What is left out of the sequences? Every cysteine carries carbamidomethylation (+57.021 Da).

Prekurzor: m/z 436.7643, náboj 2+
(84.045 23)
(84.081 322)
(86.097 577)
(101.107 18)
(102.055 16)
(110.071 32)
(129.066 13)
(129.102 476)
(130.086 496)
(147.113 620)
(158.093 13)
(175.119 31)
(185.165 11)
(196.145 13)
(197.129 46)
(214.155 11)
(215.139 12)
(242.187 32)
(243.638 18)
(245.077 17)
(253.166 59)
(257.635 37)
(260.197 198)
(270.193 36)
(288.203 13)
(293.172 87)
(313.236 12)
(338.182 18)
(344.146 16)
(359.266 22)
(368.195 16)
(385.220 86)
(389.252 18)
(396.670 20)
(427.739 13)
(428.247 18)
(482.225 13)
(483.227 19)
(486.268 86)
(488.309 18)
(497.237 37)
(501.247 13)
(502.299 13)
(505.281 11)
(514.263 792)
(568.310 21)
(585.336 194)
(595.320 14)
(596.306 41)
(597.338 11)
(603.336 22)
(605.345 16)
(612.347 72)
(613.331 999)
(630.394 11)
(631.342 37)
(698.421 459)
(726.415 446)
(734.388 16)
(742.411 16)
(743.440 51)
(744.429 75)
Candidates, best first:
#1 LRN(deam)EVLK	very strong, 99%
Modifications: deamidation on N3
Calculated mass: 871.5127 Da
Cleavages seen: 5 of 6
Measured neutral mass: 871.514 Da
Order not shown by the fragments: L1-R2
Fragment annotation:
613.331: b5
514.263: b4
147.113: y1
86.097: imm L/I
130.086: y1-NH3
129.102: y1-H2O
698.421: a6
726.415: b6
84.081: imm K-NH3
260.197: y2
585.336: a5
486.268: a4
385.220: b3
253.166: b2-NH3
596.306: b5-NH3
497.237: b4-NH3
257.635: b4^2
270.193: b2
242.187: y2-H2O
84.045: imm E-H2O
359.266: y3
603.336: y5
488.309: y4
428.247: precursor-NH3^2
101.107: imm K
245.077: internal N(deam)E
742.411: y6-NH3
344.146: internal N(deam)EV
368.195: b3-NH3
102.055: imm E
595.320: b5-H2O

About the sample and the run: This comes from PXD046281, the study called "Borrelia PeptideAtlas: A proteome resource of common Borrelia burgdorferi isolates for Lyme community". This one is from Borreliella burgdorferi. The sample: run type: fraction series; strain: B31-5A4; extract: total proteome, high pH reversed-phase fractionation; fraction: fraction 8.